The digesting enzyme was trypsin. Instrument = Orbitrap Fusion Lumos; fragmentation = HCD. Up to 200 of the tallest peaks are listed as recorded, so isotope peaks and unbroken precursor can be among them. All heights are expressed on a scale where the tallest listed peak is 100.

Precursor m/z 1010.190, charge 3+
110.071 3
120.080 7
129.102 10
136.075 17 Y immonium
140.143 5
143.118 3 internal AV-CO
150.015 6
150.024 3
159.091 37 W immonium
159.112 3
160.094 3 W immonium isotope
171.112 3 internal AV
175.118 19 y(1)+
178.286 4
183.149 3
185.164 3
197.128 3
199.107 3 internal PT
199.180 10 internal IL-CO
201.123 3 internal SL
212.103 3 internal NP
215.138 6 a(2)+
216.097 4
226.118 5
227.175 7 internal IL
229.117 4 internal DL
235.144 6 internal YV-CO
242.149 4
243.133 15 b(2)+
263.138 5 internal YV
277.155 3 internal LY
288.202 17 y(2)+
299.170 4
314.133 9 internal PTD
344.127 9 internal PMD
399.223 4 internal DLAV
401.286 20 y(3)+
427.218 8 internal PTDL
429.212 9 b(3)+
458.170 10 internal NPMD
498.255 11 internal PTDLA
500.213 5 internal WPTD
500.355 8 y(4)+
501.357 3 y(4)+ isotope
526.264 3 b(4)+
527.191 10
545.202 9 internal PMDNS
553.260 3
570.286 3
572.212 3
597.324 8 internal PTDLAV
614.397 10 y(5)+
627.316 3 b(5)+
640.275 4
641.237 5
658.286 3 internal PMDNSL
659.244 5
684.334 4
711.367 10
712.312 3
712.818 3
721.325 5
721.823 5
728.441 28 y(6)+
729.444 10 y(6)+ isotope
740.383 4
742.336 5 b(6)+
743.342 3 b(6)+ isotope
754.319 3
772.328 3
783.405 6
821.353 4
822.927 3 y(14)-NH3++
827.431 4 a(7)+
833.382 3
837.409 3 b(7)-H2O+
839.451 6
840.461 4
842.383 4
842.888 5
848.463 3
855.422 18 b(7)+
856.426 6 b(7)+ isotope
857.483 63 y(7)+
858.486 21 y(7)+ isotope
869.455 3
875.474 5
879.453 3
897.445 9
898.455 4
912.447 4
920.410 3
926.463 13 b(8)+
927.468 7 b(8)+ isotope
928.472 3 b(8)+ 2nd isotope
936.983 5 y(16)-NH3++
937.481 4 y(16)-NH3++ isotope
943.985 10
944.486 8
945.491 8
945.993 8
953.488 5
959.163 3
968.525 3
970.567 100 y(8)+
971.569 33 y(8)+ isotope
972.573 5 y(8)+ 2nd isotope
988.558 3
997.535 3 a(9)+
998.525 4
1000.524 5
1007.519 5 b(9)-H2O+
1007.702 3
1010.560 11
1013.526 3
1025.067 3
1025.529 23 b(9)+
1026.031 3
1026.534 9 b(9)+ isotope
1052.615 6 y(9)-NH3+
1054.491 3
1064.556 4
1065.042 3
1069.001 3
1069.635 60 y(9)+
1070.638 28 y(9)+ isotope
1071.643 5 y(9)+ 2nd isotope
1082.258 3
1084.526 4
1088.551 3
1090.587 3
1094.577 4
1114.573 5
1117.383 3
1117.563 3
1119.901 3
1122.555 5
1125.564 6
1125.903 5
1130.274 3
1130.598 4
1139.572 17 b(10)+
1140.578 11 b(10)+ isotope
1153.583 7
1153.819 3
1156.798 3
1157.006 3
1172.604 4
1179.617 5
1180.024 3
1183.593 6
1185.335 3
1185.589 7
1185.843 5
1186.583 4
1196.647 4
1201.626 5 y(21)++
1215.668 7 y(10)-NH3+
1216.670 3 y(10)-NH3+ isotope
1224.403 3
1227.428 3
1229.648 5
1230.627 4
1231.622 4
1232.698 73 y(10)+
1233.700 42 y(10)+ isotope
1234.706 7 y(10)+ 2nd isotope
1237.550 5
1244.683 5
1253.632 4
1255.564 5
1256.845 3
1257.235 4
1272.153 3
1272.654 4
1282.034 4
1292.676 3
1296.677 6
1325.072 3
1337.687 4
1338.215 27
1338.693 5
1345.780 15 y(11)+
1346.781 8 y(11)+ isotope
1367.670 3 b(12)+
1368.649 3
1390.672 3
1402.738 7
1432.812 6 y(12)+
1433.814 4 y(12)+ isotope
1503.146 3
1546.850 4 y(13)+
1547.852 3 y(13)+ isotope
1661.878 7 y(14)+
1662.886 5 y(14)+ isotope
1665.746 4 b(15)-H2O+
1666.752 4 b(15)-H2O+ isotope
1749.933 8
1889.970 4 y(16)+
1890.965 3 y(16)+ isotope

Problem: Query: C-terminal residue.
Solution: Arginine [R].

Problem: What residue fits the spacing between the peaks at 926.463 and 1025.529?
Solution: The interval measures 99.066 and matches valine (V), residue mass 99.068.

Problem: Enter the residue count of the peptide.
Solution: The peptide has 26 residues.

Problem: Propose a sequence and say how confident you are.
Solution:
1) LEWPTDLAVNPMDNSLYVLENNVILR 0.99